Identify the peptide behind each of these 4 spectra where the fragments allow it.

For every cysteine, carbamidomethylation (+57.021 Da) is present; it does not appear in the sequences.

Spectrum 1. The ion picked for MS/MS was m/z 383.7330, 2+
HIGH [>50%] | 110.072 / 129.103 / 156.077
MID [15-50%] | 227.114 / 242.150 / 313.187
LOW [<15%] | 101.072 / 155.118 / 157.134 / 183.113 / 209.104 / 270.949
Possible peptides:
1) KAIQVAH, weak
Peaks accounted for: imm Q = 101.072, imm H = 110.072, y1 = 156.077, b2-NH3 = 183.113, y2-H2O = 209.104, y2 = 227.114, IQ internal = 242.150, AIQ internal = 313.187

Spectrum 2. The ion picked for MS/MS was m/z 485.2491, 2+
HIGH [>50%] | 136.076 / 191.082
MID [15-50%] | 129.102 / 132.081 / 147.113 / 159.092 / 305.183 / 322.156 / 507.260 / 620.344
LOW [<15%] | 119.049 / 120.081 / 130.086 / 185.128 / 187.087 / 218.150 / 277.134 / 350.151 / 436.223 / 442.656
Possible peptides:
1) YWLAMSAK, very strong
Peaks accounted for: y1-H2O = 129.102, y1-NH3 = 130.086, imm Y = 136.076, y1 = 147.113, imm W = 159.092, LA internal = 185.128, y2 = 218.150, y3 = 305.183, a2 = 322.156, b2 = 350.151, y4 = 436.223, y5 = 507.260, y6 = 620.344

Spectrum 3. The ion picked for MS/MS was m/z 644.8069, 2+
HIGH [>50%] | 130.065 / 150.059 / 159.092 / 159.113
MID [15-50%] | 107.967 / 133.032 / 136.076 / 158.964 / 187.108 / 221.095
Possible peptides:
1) SVAQGYYWLAM, moderate
Peaks accounted for: imm Y = 136.076, y1 = 150.059, imm W = 159.092, a2 = 159.113, b2 = 187.108, y2 = 221.095

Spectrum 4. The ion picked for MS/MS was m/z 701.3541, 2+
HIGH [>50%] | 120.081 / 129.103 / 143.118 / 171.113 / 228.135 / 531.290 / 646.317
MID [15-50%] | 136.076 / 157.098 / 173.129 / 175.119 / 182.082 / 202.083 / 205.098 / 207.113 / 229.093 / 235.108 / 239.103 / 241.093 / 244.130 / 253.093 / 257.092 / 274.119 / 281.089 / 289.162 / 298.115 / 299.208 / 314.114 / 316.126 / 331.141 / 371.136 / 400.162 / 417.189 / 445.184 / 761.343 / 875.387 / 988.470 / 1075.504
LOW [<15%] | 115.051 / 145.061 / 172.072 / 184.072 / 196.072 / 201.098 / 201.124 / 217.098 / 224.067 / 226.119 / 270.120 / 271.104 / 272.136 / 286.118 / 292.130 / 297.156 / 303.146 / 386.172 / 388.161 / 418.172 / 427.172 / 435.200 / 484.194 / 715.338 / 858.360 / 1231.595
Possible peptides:
1) AVGVSLNN(deam)DLENR, very strong
Peaks accounted for: a2 = 143.118, b2 = 171.113, y1 = 175.119, GVS-H2O internal = 226.119, b3 = 228.135, GVS internal = 244.130, y2-NH3 = 272.136, y2 = 289.162, y4 = 531.290, y5 = 646.317, y6 = 761.343, y7-NH3 = 858.360, y7 = 875.387, y8 = 988.470, y9 = 1075.504, y11 = 1231.595

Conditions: Digest: trypsin. Spectra from Q Exactive.